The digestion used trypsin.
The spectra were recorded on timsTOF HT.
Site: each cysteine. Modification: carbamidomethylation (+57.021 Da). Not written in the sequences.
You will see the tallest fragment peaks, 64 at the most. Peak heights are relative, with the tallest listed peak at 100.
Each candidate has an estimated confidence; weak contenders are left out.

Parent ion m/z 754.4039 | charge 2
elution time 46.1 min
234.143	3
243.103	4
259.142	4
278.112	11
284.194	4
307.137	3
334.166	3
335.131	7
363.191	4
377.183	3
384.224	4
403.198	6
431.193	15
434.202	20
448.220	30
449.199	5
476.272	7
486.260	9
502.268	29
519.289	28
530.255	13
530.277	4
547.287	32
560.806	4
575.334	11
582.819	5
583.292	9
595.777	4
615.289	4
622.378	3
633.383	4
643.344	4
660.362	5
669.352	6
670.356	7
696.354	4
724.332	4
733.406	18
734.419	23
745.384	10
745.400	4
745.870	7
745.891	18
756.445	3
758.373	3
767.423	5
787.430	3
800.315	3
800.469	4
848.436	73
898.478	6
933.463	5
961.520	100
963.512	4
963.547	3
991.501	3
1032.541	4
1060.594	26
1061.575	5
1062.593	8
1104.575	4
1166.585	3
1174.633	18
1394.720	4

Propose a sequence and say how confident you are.
LGYNVIDSAVIESK, firm, 99%

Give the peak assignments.
y2 at 234.14, y3 at 363.19, y4 at 476.27, y5 at 575.33, y7 at 733.41, y8 at 848.44, y9 at 961.52, y10 at 1060.59, y11 at 1174.63, y12 2+ at 669.35, y13 at 1394.72, b4 at 448.22, b5 at 547.29, b6 at 660.36, b9 at 933.46, b10 at 1032.54, b4-NH3 at 431.19, b5-NH3 at 530.26, b6-NH3 at 643.34, b7-NH3 at 758.37, a5 at 519.29, p-H2O 2+ at 745.40, p-NH3 2+ at 745.89, int YN at 278.11, int YNV at 377.18, int GYNV at 434.20

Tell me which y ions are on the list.
y2, y3, y4, y5, y7, y8, y9, y10, y11, y12 and y13.